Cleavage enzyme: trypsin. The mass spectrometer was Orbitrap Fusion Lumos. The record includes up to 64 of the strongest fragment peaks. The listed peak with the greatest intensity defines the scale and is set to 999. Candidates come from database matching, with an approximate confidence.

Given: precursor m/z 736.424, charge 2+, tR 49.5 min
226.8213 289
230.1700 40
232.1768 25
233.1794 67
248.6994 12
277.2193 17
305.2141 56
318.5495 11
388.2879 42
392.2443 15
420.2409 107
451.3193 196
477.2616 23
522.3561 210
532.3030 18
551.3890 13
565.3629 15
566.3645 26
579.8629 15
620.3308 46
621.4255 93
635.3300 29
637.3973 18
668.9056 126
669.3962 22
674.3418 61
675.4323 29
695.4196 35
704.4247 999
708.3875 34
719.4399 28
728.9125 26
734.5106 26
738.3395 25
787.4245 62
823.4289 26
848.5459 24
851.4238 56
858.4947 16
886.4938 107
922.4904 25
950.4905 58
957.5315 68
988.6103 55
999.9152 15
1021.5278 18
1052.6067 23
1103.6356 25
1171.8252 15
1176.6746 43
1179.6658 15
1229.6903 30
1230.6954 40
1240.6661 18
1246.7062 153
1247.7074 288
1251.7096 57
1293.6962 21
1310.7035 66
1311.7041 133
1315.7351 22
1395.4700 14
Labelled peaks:
451.3193 y1
522.3561 y2
621.4255 y3
734.5106 y4
848.5459 y5
1052.6067 y7
420.2409 b1
477.2616 b2
738.3395 b4
851.4238 b5
950.4905 b6
1021.5278 b7
988.6103 y7-CH4SO
674.3418 b4-CH4SO
787.4245 b5-CH4SO
886.4938 b6-CH4SO
957.5315 b7-CH4SO
392.2443 a1
823.4289 a5
922.4904 a6
704.4247 precursor-CH4SO 2+
305.2141 tag ion
Peptide: (tmtpro)-DGM(ox)NLVAK(tmtpro) (prob. 99%)
Formula: C51[13C]14H112N12[15N]4O19S; Bond coverage: 7 of 7; Neutral mass: 1470.833 Da; Order not shown by the fragments: none